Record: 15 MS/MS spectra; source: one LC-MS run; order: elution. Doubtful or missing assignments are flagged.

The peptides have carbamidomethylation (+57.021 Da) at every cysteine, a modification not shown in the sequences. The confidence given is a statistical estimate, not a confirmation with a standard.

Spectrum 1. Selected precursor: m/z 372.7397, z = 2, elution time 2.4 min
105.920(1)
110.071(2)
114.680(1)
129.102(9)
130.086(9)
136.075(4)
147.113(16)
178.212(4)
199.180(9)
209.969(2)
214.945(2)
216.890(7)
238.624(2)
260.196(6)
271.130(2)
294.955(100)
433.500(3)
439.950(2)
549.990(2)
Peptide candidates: no peptide assigned

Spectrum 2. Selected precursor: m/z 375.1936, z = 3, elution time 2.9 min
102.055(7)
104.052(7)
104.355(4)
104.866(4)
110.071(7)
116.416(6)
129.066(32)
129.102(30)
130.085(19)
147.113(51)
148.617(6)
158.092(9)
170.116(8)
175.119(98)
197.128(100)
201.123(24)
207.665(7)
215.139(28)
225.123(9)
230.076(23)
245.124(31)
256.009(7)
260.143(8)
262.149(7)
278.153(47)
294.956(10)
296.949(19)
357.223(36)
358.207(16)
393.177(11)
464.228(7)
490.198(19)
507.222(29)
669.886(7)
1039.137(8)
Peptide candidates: unknown

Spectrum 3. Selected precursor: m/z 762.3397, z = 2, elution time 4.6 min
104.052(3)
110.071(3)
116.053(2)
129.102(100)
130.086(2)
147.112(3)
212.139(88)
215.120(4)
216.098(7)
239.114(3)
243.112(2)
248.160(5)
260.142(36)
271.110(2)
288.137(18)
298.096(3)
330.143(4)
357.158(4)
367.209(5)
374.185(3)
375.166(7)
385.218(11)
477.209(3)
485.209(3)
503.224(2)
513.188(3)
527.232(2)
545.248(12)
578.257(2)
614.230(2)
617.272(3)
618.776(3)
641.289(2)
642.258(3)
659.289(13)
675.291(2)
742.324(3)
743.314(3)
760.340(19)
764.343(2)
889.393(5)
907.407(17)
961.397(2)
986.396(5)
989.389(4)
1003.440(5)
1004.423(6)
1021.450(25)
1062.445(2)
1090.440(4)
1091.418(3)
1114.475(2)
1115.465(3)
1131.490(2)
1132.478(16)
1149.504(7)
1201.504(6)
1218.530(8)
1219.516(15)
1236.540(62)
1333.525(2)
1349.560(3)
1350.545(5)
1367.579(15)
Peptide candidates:
1. GVMSECQGHISYR (possible)
Matched peaks: 104.05 immonium M, 110.07 immonium H, 129.10 a2, 260.14 a3, 288.14 b3, 357.16 b4-H2O, 375.17 b4, 618.78 y10(2+), 675.29 b12(2+), 986.40 b9, 1003.44 y8-NH3, 1131.49 y9-H2O, 1132.48 y9-NH3, 1149.50 y9, 1218.53 y10-H2O, 1219.52 y10-NH3, 1236.54 y10, 1349.56 b12, 1350.55 y11-NH3, 1367.58 y11

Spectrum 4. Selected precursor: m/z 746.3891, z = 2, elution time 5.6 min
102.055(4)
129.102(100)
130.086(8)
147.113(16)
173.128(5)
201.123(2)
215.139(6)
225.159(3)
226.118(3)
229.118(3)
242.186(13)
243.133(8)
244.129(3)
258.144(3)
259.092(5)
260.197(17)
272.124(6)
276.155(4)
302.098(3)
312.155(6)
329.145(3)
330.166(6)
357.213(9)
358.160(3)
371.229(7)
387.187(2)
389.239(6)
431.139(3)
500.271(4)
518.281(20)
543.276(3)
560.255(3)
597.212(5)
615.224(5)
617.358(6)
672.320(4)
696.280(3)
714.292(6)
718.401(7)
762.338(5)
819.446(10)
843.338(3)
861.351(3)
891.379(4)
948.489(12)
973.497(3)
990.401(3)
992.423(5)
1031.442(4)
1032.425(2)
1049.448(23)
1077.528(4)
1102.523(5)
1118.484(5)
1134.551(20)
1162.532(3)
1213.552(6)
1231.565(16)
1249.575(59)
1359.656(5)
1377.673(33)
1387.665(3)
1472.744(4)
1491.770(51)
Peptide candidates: no confident match

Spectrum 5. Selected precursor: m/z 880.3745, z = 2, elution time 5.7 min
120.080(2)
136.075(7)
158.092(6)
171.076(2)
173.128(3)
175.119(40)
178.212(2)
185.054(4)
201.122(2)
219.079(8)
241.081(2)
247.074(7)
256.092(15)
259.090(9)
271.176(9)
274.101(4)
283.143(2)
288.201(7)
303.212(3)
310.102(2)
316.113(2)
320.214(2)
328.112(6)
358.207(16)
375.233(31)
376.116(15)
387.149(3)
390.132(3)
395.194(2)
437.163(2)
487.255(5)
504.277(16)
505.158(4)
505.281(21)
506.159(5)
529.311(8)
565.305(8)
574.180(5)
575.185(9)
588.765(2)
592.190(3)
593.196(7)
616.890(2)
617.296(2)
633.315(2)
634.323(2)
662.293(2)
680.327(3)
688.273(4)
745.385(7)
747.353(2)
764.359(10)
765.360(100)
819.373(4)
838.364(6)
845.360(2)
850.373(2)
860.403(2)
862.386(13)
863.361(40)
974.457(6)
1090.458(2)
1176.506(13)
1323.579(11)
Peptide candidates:
1. DSAYFSDNDSEPEKR (confident)
Precursor error: +0.7 ppm | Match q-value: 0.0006 | Order not shown by the fragments: D1-A3, S6-D7, S10-E11, P12-E13
Matched peaks: 120.08 immonium F, 136.08 immonium Y, 158.09 y1-NH3, 175.12 y1, 185.05 b2-H2O, 256.09 b3-H2O, 274.10 b3, 303.21 y2, 437.16 b4, 529.31 y4, 588.77 y10(2+), 662.29 y11(2+), 745.39 y6, 860.40 y7, 974.46 y8, 1176.51 y10, 1323.58 y11

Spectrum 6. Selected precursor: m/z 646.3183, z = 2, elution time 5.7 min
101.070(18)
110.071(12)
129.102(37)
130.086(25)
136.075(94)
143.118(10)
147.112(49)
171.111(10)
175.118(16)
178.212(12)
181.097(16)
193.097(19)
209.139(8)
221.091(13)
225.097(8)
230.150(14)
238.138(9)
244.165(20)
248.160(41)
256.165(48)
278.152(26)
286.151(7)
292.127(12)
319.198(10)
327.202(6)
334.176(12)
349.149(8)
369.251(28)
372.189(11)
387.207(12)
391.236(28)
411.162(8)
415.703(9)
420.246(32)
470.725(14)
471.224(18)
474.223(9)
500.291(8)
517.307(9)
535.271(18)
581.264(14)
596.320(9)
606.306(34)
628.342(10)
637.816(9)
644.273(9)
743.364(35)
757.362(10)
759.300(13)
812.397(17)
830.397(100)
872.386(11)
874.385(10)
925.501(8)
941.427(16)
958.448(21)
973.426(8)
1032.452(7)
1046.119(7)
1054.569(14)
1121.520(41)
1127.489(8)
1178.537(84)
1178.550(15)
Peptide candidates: none found

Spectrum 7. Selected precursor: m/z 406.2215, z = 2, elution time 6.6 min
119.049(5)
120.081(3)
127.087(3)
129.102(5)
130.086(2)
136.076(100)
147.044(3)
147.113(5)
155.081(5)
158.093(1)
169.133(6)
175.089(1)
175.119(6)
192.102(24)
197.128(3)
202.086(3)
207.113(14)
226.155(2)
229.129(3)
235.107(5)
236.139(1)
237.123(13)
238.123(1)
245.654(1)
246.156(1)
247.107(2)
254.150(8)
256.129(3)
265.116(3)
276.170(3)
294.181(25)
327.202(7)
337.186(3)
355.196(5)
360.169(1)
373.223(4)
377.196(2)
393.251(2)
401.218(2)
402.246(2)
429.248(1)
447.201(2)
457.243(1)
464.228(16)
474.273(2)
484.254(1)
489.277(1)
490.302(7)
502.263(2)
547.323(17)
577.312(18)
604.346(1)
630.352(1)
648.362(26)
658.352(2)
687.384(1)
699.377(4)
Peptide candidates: no reliable match

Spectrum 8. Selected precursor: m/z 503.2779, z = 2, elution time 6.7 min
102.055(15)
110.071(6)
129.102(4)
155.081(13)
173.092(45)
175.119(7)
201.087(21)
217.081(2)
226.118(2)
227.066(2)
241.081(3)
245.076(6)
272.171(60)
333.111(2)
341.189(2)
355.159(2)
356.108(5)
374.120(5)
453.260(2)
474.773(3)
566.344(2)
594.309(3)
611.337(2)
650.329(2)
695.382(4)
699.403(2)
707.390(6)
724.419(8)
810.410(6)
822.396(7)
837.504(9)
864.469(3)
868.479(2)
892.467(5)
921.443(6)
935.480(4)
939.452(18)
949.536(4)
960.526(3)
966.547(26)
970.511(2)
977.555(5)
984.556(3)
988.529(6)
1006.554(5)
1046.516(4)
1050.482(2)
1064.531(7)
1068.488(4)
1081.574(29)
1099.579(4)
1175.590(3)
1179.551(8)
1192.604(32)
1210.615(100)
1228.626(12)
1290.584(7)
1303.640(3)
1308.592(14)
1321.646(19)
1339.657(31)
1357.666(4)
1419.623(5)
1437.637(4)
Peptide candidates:
1. KNLSGFSPR (unlikely)
Matched peaks: 175.12 y1, 226.12 b2-NH3, 272.17 y2, 341.19 y3-H2O, 650.33 y6

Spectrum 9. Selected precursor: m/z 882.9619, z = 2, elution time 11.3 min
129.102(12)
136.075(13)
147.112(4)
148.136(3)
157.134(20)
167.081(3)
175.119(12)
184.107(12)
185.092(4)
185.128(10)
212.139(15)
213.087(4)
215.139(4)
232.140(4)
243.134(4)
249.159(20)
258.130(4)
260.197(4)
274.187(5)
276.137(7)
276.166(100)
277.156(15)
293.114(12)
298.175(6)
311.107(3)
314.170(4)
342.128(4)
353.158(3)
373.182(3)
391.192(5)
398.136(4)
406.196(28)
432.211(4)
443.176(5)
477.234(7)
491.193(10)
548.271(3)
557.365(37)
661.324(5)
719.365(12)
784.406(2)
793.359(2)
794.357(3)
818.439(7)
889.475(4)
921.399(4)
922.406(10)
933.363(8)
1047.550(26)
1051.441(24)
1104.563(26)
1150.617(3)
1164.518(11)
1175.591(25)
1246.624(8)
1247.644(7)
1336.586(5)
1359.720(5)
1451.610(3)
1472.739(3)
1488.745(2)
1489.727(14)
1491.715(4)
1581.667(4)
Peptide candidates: unassigned

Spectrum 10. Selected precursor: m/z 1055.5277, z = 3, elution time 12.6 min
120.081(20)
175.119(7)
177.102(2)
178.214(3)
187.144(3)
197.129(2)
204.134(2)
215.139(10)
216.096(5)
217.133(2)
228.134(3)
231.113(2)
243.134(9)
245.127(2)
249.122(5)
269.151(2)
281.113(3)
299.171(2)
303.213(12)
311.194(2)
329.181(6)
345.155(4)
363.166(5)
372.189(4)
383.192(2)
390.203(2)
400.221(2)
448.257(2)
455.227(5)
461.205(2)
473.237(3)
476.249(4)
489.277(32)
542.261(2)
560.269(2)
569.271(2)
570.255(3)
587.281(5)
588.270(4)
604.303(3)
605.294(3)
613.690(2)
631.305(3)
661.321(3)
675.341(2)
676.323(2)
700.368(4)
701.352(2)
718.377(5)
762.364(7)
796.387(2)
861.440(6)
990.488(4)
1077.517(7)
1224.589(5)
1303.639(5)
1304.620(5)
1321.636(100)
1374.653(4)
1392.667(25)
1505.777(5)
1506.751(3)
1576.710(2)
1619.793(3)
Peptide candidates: unidentified

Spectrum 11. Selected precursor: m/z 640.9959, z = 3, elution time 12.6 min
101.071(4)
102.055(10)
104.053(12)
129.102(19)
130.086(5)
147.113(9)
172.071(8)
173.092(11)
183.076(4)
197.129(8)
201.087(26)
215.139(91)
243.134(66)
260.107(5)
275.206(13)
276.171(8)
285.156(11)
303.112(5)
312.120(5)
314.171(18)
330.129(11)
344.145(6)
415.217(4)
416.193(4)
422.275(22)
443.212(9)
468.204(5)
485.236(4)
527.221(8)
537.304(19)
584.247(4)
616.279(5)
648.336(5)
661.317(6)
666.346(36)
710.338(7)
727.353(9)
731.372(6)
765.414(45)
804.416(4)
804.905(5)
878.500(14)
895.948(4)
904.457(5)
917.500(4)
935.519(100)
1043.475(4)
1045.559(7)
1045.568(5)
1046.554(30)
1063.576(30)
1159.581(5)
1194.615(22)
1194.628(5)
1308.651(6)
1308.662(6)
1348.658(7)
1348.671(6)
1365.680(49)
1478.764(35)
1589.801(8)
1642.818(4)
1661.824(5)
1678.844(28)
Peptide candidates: unassigned

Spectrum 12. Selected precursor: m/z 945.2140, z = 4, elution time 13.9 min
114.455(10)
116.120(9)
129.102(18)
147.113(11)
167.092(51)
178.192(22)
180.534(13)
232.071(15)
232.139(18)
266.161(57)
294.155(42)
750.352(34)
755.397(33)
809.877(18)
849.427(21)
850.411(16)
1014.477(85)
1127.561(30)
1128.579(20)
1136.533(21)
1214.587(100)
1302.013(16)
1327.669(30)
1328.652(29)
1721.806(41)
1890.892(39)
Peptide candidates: unassigned

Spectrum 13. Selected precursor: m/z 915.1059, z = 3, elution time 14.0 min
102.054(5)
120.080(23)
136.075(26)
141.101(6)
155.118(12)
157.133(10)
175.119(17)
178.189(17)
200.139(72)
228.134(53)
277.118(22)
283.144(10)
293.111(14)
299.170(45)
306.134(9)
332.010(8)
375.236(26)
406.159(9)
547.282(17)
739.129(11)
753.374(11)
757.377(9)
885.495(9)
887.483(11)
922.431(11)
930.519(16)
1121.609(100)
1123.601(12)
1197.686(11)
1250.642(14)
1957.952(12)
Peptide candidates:
1. NIAFYYEFESTQEPHLNLGDSIR (probable)
Precursor error: +1.2 ppm | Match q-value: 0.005 | Order not shown by the fragments: N1-I2, F4-Q12, P14-H15, L16-L18, G19-D20, S21-I22
Matched peaks: 102.05 immonium E, 120.08 immonium F, 136.08 immonium Y, 175.12 y1, 200.14 a2, 228.13 b2, 277.12 internal EF, 293.11 internal YE, 299.17 b3, 375.24 y3, 406.16 internal EFE, 547.28 y5, 757.38 y7-NH3, 887.48 y8, 1121.61 y10, 1250.64 y11

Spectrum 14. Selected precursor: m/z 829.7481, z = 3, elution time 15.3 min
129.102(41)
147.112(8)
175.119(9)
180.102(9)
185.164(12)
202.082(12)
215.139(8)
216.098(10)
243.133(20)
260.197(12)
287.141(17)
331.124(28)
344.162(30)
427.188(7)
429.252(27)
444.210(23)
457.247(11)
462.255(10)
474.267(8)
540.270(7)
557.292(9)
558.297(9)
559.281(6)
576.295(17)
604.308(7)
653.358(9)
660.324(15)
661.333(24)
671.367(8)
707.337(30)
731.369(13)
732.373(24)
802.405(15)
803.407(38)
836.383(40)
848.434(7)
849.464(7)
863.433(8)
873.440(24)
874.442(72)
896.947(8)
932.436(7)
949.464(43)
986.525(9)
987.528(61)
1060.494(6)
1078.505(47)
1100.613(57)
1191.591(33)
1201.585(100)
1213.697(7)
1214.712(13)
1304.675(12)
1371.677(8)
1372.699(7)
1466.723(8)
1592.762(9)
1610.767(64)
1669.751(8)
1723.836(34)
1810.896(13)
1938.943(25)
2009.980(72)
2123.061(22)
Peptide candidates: unknown

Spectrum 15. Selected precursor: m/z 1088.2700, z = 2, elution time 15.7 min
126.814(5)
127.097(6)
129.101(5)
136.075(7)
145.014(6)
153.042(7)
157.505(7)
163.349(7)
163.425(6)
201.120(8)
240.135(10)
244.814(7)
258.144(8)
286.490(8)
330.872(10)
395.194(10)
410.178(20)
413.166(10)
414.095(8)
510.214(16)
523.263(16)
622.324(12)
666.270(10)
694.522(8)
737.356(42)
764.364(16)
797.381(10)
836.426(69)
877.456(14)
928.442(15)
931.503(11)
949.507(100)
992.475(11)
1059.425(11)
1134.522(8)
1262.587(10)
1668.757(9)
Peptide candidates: unknown

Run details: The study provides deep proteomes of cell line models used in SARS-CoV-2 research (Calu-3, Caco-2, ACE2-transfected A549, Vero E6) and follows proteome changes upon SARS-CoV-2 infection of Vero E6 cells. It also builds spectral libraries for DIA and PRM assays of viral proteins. Recorded for this sample: material: cells. For digestion, trypsin was used. Measured on Orbitrap Fusion Lumos.